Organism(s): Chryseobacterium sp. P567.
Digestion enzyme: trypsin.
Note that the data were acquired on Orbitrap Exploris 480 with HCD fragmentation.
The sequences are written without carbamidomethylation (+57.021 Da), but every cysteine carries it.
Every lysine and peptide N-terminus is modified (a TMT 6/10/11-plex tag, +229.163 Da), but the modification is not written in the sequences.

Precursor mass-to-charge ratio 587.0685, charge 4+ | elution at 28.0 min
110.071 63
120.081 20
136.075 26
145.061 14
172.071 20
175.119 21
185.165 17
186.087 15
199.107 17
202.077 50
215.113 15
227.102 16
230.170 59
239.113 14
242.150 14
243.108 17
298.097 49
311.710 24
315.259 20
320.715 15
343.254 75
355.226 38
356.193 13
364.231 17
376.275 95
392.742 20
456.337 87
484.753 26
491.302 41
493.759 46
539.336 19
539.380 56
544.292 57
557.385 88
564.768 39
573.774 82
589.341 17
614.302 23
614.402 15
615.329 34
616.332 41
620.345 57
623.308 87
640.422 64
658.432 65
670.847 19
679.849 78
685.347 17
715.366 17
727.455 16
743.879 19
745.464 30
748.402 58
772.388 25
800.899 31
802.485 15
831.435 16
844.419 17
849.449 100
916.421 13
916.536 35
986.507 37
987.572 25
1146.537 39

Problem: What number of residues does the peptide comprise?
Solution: Its length is 18 residues.

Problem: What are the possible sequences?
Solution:
1. IITTSGGGALVCHTQEDK: 99%

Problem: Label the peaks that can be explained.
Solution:
110.071	imm(H)
145.061	int. SG
172.071	int. GGG
186.087	int. GGA
230.170	cleaved tag
239.113	int. HT
242.150	int. GAL
243.108	int. GGGA
298.097	int. CH
315.259	a1
343.254	b1
376.275	y1
456.337	b2
484.753	y6-H2O²⁺
491.302	y2
493.759	y6²⁺
539.380	b3-H2O
557.385	b3
564.768	y7-H2O²⁺
573.774	y7²⁺
614.302	y8-H2O²⁺
620.345	y3
623.308	y8²⁺
640.422	b4-H2O
658.432	b4
670.847	y9-H2O²⁺
679.849	y9²⁺
715.366	y10²⁺
727.455	b5-H2O
743.879	y11²⁺
745.464	b5
748.402	y4
772.388	y12²⁺
800.899	y13²⁺
802.485	b6
831.435	y5-H2O
844.419	y14²⁺
849.449	y5
916.536	b8
986.507	y6
987.572	b9
1146.537	y7